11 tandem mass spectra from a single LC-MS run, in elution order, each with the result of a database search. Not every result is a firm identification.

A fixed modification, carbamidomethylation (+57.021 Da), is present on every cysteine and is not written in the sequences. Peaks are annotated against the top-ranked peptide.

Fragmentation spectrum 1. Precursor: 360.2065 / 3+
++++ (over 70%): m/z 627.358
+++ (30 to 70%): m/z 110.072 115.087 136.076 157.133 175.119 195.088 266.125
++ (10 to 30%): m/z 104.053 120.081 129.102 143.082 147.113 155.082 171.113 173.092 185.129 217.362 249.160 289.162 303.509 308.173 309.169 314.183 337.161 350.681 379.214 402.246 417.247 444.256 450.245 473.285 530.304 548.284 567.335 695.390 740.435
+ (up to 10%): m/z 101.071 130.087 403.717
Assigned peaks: y1 +R = 175.119 | y2 +N = 289.162 | y3 +I = 402.246 | y4 +A = 473.285 | y5 +G = 530.304 | y6 +P = 627.358 | y6^2 = 314.183 | y7 +I = 740.435 | b2 +AA = 143.082 | b4 +GH = 337.161 | b5 +I = 450.245 | a2 = 115.087 | a4 = 309.169 | internal PG = 155.082 | internal AI-28 = 157.133 | internal AI = 185.129 | internal GH = 195.088 | internal AGH = 266.125 | internal GHI = 308.173 | H immonium = 110.072
Likeliest peptide: AAGHIPGAINR selected as M+2
Confidence: confident, 99%
Bonds covered: 8 of 10; Protein match: Sulfurtransferase (KB449_30275, A0ABT6TQY0); Order not shown by the fragments: G3-H4

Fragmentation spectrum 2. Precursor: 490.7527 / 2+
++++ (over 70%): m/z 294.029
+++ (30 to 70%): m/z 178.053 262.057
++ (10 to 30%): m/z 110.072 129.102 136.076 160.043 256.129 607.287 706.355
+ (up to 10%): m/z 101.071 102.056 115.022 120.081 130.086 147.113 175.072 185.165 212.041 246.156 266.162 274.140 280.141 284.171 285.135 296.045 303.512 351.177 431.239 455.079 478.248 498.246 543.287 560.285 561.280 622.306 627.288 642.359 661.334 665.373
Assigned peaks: y4 = 478.248 | y5 +E = 607.287 | y6 +V = 706.355 | b2 +SS = 175.072 | b3 +V = 274.140 | y5-64 = 543.287 | y6-64 = 642.359 | b3-18 = 256.129 | E immonium = 102.056
Likeliest peptide: SSVVEVM[+15.9949]GR selected as M+1
Confidence: leaning, 70%

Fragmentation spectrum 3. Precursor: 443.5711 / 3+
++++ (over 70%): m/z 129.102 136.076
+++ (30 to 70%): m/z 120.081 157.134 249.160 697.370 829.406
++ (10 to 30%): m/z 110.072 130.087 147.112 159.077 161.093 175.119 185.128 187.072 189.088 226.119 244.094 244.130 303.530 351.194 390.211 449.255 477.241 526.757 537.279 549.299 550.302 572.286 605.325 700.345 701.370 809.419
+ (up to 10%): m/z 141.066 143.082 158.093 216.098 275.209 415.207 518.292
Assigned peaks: y1 +R = 175.119 | y7 = 829.406 | y7^2 = 415.207 | y10^2 +ADK = 572.286 | b2 +AI = 185.128 | y1-17 = 158.093 | a2 = 157.134
Likeliest peptide: AIADKPAEIEDR selected as M+1
Confidence: tentative, 45%

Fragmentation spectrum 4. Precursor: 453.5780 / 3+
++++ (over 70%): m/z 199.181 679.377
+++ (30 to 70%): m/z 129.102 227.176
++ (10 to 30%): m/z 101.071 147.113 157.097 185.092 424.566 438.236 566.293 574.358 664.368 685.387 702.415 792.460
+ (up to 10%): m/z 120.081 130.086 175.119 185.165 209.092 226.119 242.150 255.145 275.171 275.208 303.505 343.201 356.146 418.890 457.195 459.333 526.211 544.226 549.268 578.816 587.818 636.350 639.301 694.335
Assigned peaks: y1 +K = 147.113 | y2 +K = 275.208 | y4 +AL = 459.333 | y5 +D = 574.358 | y6 +Q = 702.415 | y10^2 = 587.818 | b2 +[+26.0157]-SA = 185.092 | b5 +EET = 544.226 | y1-18 = 129.102 | y1-17 = 130.086 | y6-17 = 685.387 | y6-17^2 = 343.201 | y10-18^2 = 578.816 | b5-18 = 526.211 | b6-18 = 639.301 | a2 = 157.097 | Q immonium = 101.071
Likeliest peptide: [+26.0157]-SAEETLQDALKK
Confidence: leaning, 80%

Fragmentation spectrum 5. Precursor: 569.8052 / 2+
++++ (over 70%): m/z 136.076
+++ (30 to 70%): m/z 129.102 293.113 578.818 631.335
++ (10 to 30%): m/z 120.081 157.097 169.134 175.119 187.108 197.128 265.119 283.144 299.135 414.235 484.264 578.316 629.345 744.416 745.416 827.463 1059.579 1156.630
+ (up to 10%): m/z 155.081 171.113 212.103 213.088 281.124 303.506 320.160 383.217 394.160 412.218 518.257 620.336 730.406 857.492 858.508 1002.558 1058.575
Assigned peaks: y5 = 518.257 | y6 +L = 631.335 | y7 +V = 730.406 | y8 +P = 827.463 | y8^2 = 414.235 | b5 = 620.336 | y1-18 = 129.102 | y2-17 = 187.108 | a2 = 283.144 | F immonium = 120.081 | Y immonium = 136.076
Likeliest peptide: YFPVLDAQGK selected as M+1
Confidence: leaning, 75%

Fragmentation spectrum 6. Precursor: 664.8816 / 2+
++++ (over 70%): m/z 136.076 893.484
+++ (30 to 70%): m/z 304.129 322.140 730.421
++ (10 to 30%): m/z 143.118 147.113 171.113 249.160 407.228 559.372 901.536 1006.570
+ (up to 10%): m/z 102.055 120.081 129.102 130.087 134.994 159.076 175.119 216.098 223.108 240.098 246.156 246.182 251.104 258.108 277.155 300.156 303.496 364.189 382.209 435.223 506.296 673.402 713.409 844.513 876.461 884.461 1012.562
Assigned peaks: y1 +K = 147.113 | y2 +V = 246.182 | y8 = 844.513 | y9 +G = 901.536 | b2 +GI = 171.113 | b3 +E = 300.156 | y1-18 = 129.102 | y1-17 = 130.087 | y10-17 = 1012.562 | y10-18^2 = 506.296 | a2 = 143.118 | E immonium = 102.055
Likeliest peptide: GIEQGIGN[+0.9840]SILVK
Confidence: fairly confident, 85%
Precursor error: +10.5 ppm; Bonds covered: 6 of 12; Protein match: Enolase (eno, A0ABT6TPL8); Order not shown by the fragments: G1-I2, I6-L11

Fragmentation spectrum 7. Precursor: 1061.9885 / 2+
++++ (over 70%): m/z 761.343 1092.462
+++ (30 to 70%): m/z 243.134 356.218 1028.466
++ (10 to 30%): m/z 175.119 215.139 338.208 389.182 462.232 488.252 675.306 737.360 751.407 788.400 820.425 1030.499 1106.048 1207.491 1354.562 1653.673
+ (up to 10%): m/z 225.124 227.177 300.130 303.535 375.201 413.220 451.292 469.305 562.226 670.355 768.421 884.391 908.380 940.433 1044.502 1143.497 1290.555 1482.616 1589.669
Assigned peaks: y1 +R = 175.119 | y3 +AE = 375.201 | y4 +S = 462.232 | y7 +PSD = 761.343 | y8 +M[+15.9949] = 908.380 | y10 +PS = 1092.462 | y11 +D = 1207.491 | y12 +F = 1354.562 | y13 +Q = 1482.616 | y15 +GN = 1653.673 | y17^2 +LL = 940.433 | b2 +EI = 243.134 | b3 +L = 356.218 | b4 +L = 469.305 | b7 +GNQ = 768.421 | y10-64 = 1028.466 | y11-64 = 1143.497 | y12-64 = 1290.555 | b2-18 = 225.124 | b3-18 = 338.208 | b4-18 = 451.292 | b7-17 = 751.407 | a2 = 215.139 | internal IL = 227.177 | internal GNQ = 300.130
Likeliest peptide: EILLGNQFDPSM[+15.9949]PSDSAER selected as M+1
Confidence: confident, 98%
Bonds covered: 12 of 18; Protein match: Gfo/Idh/MocA family oxidoreductase (KB449_19410, A0ABT6TJY5); Order not shown by the fragments: E1-I2, G5-N6, P10-S11, P13-D15, A17-E18

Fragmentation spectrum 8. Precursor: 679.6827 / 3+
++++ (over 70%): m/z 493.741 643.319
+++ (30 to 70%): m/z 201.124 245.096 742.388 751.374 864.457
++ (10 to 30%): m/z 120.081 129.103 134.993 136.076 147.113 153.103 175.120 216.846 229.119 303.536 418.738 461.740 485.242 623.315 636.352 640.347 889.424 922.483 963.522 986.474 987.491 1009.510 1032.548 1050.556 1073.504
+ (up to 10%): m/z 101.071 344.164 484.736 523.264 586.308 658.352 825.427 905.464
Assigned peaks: y1 +R = 175.120 | y5 = 643.319 | y6 +V = 742.388 | y7 +M[+15.9949] = 889.424 | y8 +P = 986.474 | y8^2 = 493.741 | y9 +S = 1073.504 | b2 +DL = 229.119 | b6 = 623.315 | b7 +Q = 751.374 | b8 +I = 864.457 | b9 +V = 963.522 | b10 +S = 1050.556 | y7-64 = 825.427 | y8-64 = 922.483 | y8-64^2 = 461.740 | y8-18^2 = 484.736 | y9-64 = 1009.510 | b10-18 = 1032.548 | a2 = 201.124 | internal PM[+15.9949] = 245.096 | internal PM[+15.9949]V = 344.164 | Q immonium = 101.071 | F immonium = 120.081 | Y immonium = 136.076 | y8-18^2 iso1 = 485.242
Likeliest peptide: DLSGLHQIVSPM[+15.9949]VGTFYR selected as M+1
Confidence: confident, 99%
Bonds covered: 10 of 17; Protein match: Biotin carboxyl carrier protein of acetyl-CoA carboxylase (accB, A0ABT6THP1); Order not shown by the fragments: D1-L2, S3-H6, G14-Y17

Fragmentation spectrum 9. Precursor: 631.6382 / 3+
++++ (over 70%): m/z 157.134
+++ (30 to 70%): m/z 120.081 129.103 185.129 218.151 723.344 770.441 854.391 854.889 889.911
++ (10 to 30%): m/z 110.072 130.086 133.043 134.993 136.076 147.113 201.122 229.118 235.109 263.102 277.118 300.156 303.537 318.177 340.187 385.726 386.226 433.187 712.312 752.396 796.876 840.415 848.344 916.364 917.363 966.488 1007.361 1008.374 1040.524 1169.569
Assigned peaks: y1 +K = 147.113 | y2 +A = 218.151 | y6 = 712.312 | y7 +K = 840.415 | y9 +SL = 1040.524 | y10 +E = 1169.569 | y13^2 +FFE = 796.876 | y14^2 +D = 854.391 | y15^2 +A = 889.911 | b2 +LA = 185.129 | b3 +D = 300.156 | b6 +FFE = 723.344 | y1-18 = 129.103 | y1-17 = 130.086 | y2-17 = 201.122 | a2 = 157.134 | internal DF-28 = 235.109 | internal DF = 263.102 | internal FE = 277.118 | F immonium = 120.081 | Y immonium = 136.076 | y14^2 iso1 = 854.889
Likeliest peptide: LADFFEESLKYTDDAK selected as M+1
Confidence: confident, 99%
Bonds covered: 9 of 15; Protein match: Aspartyl/glutamyl-tRNA(Asn/Gln) amidotransferase subunit B (gatB, A0ABT6TKZ9); Order not shown by the fragments: F4-E6, S8-L9, Y11-D14

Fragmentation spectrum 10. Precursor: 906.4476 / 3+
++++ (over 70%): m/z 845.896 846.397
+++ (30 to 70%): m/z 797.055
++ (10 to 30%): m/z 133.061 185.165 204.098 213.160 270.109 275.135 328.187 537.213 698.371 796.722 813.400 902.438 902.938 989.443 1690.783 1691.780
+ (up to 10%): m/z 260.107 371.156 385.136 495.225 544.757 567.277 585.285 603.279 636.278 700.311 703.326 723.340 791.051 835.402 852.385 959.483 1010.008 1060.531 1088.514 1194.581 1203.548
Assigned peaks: y6 = 723.340 | y7 +E = 852.385 | y8 +H = 989.443 | y8^2 = 495.225 | y9 +V = 1088.514 | y9^2 = 544.757 | y10 +D = 1203.548 | y15 = 1690.783 | y15^2 = 845.896 | y16^2 +L = 902.438 | y22^2 = 1194.581 | y22^3 = 796.722 | b2 +IV = 213.160 | b3 +D = 328.187 | a2 = 185.165 | internal DPG = 270.109 | internal PGDT = 371.156 | internal DPGD = 385.136 | internal PGDTTL = 585.285 | internal PGSFVD = 603.279 | y22^3 iso1 = 797.055 | y15^2 iso1 = 846.397 | y16^2 iso1 = 902.938 | y15 iso1 = 1691.780
Likeliest peptide: IVDPGDTTLLPGSFVDVHEYEAANR selected as M+2
Confidence: fairly confident, 90%
Bonds covered: 9 of 24; Protein match: DNA-directed RNA polymerase subunit beta' (rpoC, A0ABT6T964); Order not shown by the fragments: I1-V2, P4-L9, P11-V15, Y20-R25

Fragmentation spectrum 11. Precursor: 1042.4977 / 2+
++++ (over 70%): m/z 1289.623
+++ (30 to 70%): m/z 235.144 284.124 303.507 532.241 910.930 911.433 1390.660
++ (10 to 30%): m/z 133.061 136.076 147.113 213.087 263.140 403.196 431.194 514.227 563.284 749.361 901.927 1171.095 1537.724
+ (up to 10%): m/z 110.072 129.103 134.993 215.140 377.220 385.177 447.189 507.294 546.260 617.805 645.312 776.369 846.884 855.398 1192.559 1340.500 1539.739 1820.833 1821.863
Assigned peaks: y1 +K = 147.113 | y3 +MV = 377.220 | y5 +GE = 563.284 | y6 +W = 749.361 | y10 = 1192.559 | y11 +P = 1289.623 | y11^2 = 645.312 | y12 +T = 1390.660 | y13 +F = 1537.724 | y16 +PDA = 1820.833 | y16^2 = 910.930 | b2 +YV = 263.140 | b5 +PDA = 546.260 | y1-18 = 129.103 | y16-18^2 = 901.927 | b7-18 = 776.369 | a2 = 235.144 | internal PD = 213.087 | internal PDA = 284.124 | internal PDAF = 431.194 | internal PDAFT = 532.241 | Y immonium = 136.076 | y16^2 iso1 = 911.433
Likeliest peptide: YVPDAFTPSNELWGEMVK selected as M+1
Confidence: confident, 99%
Bonds covered: 9 of 17; Protein match: VWA domain-containing protein (KB449_22280, A0ABT6TLJ3); Order not shown by the fragments: Y1-V2, P3-A5, S9-L12, G14-E15, M16-V17

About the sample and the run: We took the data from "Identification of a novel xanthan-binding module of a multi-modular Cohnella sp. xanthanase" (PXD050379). Derived from Cohnella sp. Culture supernatants in LDS buffer, short NuPAGE run, in-gel trypsin digestion; nanoLC C18 110 min gradient on Q Exactive HF-X, positive DDA HCD; MaxQuant LFQ. Recorded for this sample: strain: 56 VKM B-36720; genome: JAZDQE000000000; material: culture supernatant (secretome); extract: in-gel tryptic digest. Cleaved with trypsin. Fragmentation used: HCD.